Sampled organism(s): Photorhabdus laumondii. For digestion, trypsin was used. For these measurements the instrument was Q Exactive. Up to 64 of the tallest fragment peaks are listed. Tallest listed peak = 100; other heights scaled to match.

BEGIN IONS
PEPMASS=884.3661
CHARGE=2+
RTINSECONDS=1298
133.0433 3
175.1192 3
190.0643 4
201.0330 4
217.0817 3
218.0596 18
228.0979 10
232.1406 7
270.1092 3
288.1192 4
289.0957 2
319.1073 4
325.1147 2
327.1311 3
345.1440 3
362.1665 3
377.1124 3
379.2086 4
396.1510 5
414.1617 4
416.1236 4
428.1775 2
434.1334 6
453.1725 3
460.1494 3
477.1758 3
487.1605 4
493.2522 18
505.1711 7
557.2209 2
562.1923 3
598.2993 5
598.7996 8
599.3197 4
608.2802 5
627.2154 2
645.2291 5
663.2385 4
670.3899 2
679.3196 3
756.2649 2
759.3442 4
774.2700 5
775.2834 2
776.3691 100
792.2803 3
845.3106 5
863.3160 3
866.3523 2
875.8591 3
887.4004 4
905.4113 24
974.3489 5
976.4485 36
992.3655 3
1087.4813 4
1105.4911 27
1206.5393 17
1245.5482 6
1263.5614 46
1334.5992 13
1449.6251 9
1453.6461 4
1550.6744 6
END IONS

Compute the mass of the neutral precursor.
Taking the proton mass 1.00728 off the m/z and then multiplying by 2 gives 1766.718 Da.

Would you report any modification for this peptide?
Yes, the peptide bears carbamidomethylation on C2.

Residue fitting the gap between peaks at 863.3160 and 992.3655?
Delta = 129.0495; match: glutamate (E) (residue mass 129.0426).

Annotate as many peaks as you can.
mz,ion
175.12,y1 +R
232.14,y2 +G
379.21,y3 +F
493.25,y4 +N
608.28,y5 +D
679.32,y6 +A
776.37,y7 +P
905.41,y8 +E
976.45,y9 +A
1105.49,y10 +E
1206.54,y11 +T
1263.56,y12 +G
1334.60,y13 +A
1449.63,y14 +D
1550.67,y15 +T
218.06,b2 +GC[+57.0215]
319.11,b3 +T
434.13,b4 +D
505.17,b5 +A
562.19,b6 +G
663.24,b7 +T
792.28,b8 +E
863.32,b9 +A
992.37,b10 +E
759.34,y7-17
887.40,y8-18
1087.48,y10-18
1245.55,y12-18
416.12,b4-18
487.16,b5-18
645.23,b7-18
774.27,b8-18
845.31,b9-18
974.35,b10-18
190.06,a2
477.18,a5
875.86,p-17^2+
217.08,internal TD
270.11,internal TDA-18
288.12,internal TDA
345.14,internal TDAG
377.11,internal C[+57.0215]TD
133.04,imm C(cam)
775.28,b8-18 13C

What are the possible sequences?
{"GC[+57.0215]TDAGTEAEPADNFGR": 0.99}